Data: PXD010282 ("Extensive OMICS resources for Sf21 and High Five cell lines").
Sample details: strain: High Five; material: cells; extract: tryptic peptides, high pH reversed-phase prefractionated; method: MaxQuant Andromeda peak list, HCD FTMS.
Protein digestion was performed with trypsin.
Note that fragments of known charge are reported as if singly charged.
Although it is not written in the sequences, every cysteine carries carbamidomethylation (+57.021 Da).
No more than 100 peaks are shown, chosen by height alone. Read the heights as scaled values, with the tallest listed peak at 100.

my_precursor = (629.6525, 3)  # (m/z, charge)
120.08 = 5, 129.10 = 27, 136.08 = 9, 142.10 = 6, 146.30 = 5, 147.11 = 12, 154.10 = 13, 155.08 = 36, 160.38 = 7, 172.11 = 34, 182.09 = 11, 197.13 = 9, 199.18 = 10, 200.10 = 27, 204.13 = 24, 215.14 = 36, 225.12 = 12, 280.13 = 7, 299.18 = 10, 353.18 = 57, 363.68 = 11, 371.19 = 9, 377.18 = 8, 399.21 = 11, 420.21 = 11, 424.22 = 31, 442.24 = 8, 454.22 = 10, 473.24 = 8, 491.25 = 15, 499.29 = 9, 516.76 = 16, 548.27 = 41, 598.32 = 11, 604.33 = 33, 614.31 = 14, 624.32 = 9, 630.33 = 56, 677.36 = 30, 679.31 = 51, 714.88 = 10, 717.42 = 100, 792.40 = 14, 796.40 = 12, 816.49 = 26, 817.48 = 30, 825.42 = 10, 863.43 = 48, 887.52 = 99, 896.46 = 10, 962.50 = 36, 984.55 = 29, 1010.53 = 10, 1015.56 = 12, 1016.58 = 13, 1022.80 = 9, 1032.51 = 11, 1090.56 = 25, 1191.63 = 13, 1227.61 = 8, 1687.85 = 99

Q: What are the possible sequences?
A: QAPYSIHQVALMGASEGK, very strong

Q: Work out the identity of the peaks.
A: 1687.85 y16; 679.31 y7; 863.43 y9; 548.27 y6; 962.50 y10; 172.11 a2; 129.10 y1-H2O; 200.10 b2; 1090.56 y11; 204.13 y2; 491.25 y5; 792.40 y8; 614.31 y12²⁺; 1191.63 b11-NH3; 147.11 y1; 182.09 b2-H2O; 420.21 y4; 454.22 b8-H2O²⁺; 136.08 imm Y; 1227.61 y12; 473.24 y5-H2O; 280.13 b3-NH3

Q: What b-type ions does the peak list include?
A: b2.

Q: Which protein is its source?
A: Cysteine protease (LOC118273321, A0A2H1WGE5, Spodoptera frugiperda), residues 122 to 139; it is shared, with other genes numbering 1.